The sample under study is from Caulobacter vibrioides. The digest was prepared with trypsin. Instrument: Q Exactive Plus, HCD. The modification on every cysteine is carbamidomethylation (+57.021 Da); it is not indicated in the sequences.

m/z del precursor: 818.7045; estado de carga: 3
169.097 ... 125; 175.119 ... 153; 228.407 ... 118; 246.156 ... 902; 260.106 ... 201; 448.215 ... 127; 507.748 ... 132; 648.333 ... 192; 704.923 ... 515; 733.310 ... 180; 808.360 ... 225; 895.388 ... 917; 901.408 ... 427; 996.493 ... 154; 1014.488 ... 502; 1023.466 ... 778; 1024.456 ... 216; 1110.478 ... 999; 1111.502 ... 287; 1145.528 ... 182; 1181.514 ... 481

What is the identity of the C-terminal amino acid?
It is arginine (R).

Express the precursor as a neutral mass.
Computed: 2453.092 Da. Method: (m/z − 1.00728) × 3.

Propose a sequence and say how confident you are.
1. EAGM(+15.99)KEAPAIMQASGASCTVSDAR (prob. 99%)

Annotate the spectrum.
| m/z | ion |
|---|---|
| 175.12 | y(1) +R |
| 246.16 | y(2) +A |
| 448.22 | y(4) +SD |
| 648.33 | y(6) +TV |
| 808.36 | y(7) +C |
| 895.39 | y(8) +S |
| 1110.48 | y(11) +SGA |
| 1181.51 | y(12) +A |
| 733.31 | b(7) |
| 901.41 | b(9) +PA |
| 1014.49 | b(10) +I |
| 507.75 | b(10)(2+) |
| 1145.53 | b(11) +M |
| 996.49 | b(10)-H2O |
| 169.10 | internal AP |
| 260.11 | internal MQ |

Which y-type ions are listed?
y1, y2, y4, y6, y7, y8, y11 and y12.

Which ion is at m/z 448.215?
mz=448.215; ion=y(4); description=the last 4 residues (SDAR), charge 1+

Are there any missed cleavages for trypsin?
1, located after K5.